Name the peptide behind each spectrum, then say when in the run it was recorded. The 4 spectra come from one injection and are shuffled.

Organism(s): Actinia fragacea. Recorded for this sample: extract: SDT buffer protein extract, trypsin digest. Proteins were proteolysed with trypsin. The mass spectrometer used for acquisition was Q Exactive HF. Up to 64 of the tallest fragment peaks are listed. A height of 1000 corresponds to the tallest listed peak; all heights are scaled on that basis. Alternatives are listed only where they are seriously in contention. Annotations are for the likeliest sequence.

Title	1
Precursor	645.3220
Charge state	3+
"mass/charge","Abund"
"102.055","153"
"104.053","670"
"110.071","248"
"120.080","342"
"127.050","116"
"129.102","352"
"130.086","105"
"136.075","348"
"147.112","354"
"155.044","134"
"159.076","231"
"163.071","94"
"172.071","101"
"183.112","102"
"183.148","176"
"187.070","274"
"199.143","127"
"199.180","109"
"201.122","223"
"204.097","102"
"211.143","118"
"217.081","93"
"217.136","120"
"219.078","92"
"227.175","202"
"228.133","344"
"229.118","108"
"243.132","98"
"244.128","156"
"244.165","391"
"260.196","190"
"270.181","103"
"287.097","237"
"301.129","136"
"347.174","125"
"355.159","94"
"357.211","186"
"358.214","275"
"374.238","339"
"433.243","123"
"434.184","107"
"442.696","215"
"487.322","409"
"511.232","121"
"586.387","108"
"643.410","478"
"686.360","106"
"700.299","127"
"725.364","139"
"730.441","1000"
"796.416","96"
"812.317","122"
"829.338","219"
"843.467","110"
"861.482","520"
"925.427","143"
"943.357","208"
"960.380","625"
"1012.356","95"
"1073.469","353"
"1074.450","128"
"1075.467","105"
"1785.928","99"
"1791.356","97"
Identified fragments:
147.112 y_1
260.196 y_2
374.238 y_3
487.322 y_4
244.165 y_4^2
586.387 y_5
643.410 y_6
730.441 y_7
861.482 y_8
686.360 y_12^2
172.071 b_2
287.097 b_3
700.299 b_6
829.338 b_7
960.380 b_8
1073.469 b_9
129.102 y_1-H2O
130.086 y_1-NH3
357.211 y_3-NH3
843.467 y_8-H2O
155.044 b_2-NH3
812.317 b_7-NH3
943.357 b_8-NH3
201.122 internal DL-CO
219.078 internal MS
228.133 internal IN
229.118 internal DL
244.128 internal SGV
270.181 internal GVI
301.129 internal YH
511.232 internal HEMI
102.055 imm(E)
104.053 imm(M)
110.071 imm(H)
136.075 imm(Y)
Top candidate: GNDLYHEMIMSGVINLK [99%]
Elution time: 66.2 minutes

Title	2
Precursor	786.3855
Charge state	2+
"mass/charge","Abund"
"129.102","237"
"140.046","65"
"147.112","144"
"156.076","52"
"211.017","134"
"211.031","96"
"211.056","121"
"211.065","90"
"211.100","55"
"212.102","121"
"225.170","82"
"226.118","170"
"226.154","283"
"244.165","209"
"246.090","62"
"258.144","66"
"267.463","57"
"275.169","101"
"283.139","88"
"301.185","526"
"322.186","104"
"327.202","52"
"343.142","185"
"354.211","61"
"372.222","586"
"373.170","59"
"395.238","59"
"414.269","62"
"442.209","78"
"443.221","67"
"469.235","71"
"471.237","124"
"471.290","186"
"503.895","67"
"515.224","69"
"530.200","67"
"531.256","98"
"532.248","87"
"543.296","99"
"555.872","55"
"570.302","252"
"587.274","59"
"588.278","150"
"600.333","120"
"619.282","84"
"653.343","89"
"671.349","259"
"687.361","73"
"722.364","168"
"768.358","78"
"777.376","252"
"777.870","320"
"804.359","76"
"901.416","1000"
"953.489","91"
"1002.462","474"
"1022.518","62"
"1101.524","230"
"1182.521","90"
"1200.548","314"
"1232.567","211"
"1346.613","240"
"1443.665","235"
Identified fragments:
147.112 y_1
275.169 y_2
372.222 y_3
532.248 y_4
619.282 y_5
804.359 y_7
901.416 y_8
1002.462 y_9
1101.524 y_10
1232.567 y_11
1346.613 y_12
1443.665 y_13
226.154 b_2
471.237 b_4
570.302 b_5
671.349 b_6
953.489 b_9
1200.548 b_11
129.102 y_1-H2O
258.144 y_2-NH3
354.211 y_3-H2O
515.224 y_4-NH3
442.209 y_8-H2O^2
322.186 b_3-H2O
653.343 b_6-H2O
1182.521 b_11-H2O
777.376 parent-H2O^2
777.870 parent-NH3^2
212.102 internal PN
226.118 internal PQ
246.090 internal NM
283.139 internal PGQ
343.142 internal PNM
530.200 internal PGQSC(cam)
Top candidate: KPNMVTPGQSC(cam)PQK [99%]
Elution time: 12.9 minutes

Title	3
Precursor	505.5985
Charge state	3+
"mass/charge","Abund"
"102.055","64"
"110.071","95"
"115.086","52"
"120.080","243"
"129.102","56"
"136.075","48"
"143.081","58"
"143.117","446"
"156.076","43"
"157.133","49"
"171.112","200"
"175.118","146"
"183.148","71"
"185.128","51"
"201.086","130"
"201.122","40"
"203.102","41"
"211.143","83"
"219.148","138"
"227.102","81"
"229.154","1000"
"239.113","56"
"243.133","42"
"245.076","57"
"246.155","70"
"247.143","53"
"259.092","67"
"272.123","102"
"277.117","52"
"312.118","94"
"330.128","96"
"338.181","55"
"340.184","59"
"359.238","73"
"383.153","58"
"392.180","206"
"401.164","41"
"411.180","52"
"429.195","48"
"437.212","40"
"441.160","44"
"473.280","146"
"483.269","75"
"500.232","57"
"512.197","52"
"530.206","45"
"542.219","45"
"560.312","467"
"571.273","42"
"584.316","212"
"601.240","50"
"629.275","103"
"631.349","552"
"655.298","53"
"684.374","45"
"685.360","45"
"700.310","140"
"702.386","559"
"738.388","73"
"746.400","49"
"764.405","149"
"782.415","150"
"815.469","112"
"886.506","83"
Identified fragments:
175.118 y_1
246.155 y_2
359.238 y_3
473.280 y_4
560.312 y_5
631.349 y_6
702.386 y_7
815.469 y_8
886.506 y_9
171.112 b_2
429.195 b_4
500.232 b_5
629.275 b_6
700.310 b_7
684.374 y_7-H2O
685.360 y_7-NH3
143.117 a_2
115.086 internal AA-CO
143.081 internal AA
157.133 internal AL-CO
185.128 internal AL
201.086 internal EA
259.092 internal EE
272.123 internal AEA
312.118 internal EEA-H2O
330.128 internal EEA
401.164 internal EAEA
102.055 imm(E)
Top candidate: AVEEAEALAASNLAR [99%]
Elution time: 44.8 minutes

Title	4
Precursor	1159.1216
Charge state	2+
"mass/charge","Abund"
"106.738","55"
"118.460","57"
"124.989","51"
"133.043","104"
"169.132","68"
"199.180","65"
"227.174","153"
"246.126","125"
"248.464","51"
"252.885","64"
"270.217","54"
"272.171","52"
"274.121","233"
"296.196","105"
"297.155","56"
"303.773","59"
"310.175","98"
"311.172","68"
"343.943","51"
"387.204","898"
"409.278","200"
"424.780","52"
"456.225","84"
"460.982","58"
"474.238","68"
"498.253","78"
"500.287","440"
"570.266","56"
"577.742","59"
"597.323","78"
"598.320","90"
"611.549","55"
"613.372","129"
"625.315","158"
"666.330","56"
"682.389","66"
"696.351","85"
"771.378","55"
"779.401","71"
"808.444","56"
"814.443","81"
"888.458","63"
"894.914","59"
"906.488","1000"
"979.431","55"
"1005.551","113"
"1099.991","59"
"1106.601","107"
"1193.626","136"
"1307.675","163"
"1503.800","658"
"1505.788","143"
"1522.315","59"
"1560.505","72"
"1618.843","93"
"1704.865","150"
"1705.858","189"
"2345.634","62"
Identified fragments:
310.175 y_2
625.315 y_5
696.351 y_6
906.488 y_8
1005.551 y_9
1106.601 y_10
1193.626 y_11
597.323 y_11^2
1307.675 y_12
1503.800 y_14
1704.865 y_16
227.174 b_2
387.204 b_3
500.287 b_4
613.372 b_5
814.443 b_7
682.389 b_6-H2O
199.180 a_2
246.126 internal IC(cam)-CO
274.121 internal IC(cam)
311.172 internal NPV
474.238 internal C(cam)IIS
498.253 internal PIASE
598.320 internal PVNSTV
133.043 imm(C(cam))
1705.858 y_16 isotope
Top candidate: IIC(cam)IISNPVNSTVPIASEVYK [99%]
Elution time: 68.8 minutes